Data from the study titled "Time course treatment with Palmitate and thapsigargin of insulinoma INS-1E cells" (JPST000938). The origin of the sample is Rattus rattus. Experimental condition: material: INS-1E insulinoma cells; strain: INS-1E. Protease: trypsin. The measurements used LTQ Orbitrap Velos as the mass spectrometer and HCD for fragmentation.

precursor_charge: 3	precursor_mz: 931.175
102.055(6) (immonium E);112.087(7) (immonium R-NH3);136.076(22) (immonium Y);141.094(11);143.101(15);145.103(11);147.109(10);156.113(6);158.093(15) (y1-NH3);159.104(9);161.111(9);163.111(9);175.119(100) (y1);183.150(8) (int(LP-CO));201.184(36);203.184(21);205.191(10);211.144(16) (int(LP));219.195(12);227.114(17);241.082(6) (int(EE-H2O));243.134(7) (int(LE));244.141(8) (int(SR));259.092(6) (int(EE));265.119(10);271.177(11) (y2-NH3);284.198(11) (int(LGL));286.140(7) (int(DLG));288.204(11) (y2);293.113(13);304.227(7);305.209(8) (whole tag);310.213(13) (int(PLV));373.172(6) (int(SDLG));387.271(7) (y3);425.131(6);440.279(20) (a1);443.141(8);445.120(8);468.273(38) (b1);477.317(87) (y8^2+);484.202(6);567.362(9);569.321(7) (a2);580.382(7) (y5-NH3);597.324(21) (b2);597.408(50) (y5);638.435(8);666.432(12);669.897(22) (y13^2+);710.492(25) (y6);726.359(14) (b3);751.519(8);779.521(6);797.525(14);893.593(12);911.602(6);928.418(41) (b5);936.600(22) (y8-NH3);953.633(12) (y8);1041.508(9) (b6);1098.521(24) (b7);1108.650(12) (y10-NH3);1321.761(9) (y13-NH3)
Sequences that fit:
  (+304.21)-YEESDLGLLEGGVGDSRLPLVLR (very strong)
PTMs: an iTRAQ 8-plex tag on the N-terminus
Chemical formula: C116[13C]7H203N32[15N]O40
Cleavages seen: 13 of 22
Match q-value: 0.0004
Protein match: Actin-histidine N-methyltransferase (Setd3, G3V6U9)
Precursor neutral mass: 2790.503 Da
Order not shown by the fragments: S4-D5, L8-E10, G11-D15, S16-R17, P19-L20